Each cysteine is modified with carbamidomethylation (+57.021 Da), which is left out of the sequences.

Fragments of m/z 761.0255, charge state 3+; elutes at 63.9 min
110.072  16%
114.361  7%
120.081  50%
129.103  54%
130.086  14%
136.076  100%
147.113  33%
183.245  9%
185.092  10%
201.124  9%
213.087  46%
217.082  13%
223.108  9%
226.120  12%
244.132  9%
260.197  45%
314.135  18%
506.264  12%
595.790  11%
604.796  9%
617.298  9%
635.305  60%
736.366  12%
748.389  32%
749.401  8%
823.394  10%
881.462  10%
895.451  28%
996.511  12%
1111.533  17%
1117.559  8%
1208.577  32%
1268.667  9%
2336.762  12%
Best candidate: DKLTYDSYSPDTFLEMDLK, secure
Modified residues: none | Elemental formula: C102H153N21O36S | Theoretical neutral mass: 2280.0508 Da | Precursor error: +1.7 ppm | Matched intensity: 85% | Bond coverage: 11 of 18 | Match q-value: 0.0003 | Protein match: Alpha-mannosidase 2 (MAN2A1, Q16706) | Protein's organism: Homo sapiens | Observed mass: 2280.055 Da | Residues the ladder does not order: D1-K2, L3-S7, Y8-S9, M16-D17
Explained peaks: imm. F (120.081), y1-H2O (129.103), y1-NH3 (130.086), imm. Y (136.076), y1 (147.113), internal SP (185.092), internal PD (213.087), internal DT (217.082), b2-H2O (226.120), b2 (244.132), y2 (260.197), internal PDT (314.135), y4 (506.264), y10-H2O 2+ (595.790), y10 2+ (604.796), y5-H2O (617.298), y5 (635.305), y6 (748.389), b7 (823.394), y7 (895.451), y8 (996.511), y9 (1111.533), y10 (1208.577)

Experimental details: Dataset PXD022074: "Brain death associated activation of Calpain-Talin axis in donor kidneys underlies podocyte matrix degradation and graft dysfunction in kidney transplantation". Species sampled: Homo sapiens. Experimental condition: run type: fraction series; material: kidney cortex biopsy, pooled; fraction: gel slice 06. Proteins were cut into peptides with trypsin. Spectra from Q Exactive HF.